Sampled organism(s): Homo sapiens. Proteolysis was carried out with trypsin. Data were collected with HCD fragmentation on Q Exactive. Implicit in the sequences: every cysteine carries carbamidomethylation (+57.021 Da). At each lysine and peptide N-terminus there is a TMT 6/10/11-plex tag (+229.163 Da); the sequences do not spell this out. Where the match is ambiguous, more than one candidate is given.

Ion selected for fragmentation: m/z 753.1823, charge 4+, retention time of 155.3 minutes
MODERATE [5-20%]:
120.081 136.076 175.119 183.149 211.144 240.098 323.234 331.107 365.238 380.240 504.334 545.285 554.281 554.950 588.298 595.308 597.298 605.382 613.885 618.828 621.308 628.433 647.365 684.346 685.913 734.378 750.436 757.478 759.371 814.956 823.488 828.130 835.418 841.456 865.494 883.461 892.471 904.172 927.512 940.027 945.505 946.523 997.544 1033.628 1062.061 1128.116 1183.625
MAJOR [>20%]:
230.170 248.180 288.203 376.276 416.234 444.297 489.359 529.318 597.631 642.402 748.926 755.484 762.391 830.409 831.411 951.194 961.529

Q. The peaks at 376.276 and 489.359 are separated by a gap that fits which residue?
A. Taking the difference yields 113.083, in agreement with leucine or isoleucine (L/I), residue mass 113.084.

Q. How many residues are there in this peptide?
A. Peptide length = 23 residues.

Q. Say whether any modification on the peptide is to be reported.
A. No, nothing to report.

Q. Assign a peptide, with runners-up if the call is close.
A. ADLLLSTQPGREEGSPLELERLK - high

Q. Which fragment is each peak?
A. 183.149: PL-CO internal; 211.144: PL internal; 230.170: intact tag; 323.234: y3++; 376.276: y1; 416.234: b2; 444.297: y5++; 489.359: y2; 529.318: b3; 613.885: y8++; 628.433: y3-NH3; 642.402: b4; 685.913: y10++; 748.926: precursor-NH3++++; 750.436: y11++; 755.484: b5; 757.478: y4-NH3; 814.956: y12++; 865.494: y21+++; 883.461: b15-H2O++; 892.471: b15++; 961.529: y15-NH3++; 997.544: b17++; 1062.061: b18++; 1128.116: y18++

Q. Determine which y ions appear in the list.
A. y1, y2, y3, y5, y8, y10, y11, y12, y18 and y21.

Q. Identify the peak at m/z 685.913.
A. The peak at m/z 685.913 is the ion y10++, which here means the last 10 residues (GSPLELERLK), charge 2+.

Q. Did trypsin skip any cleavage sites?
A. 2 in total, after R11 and R21.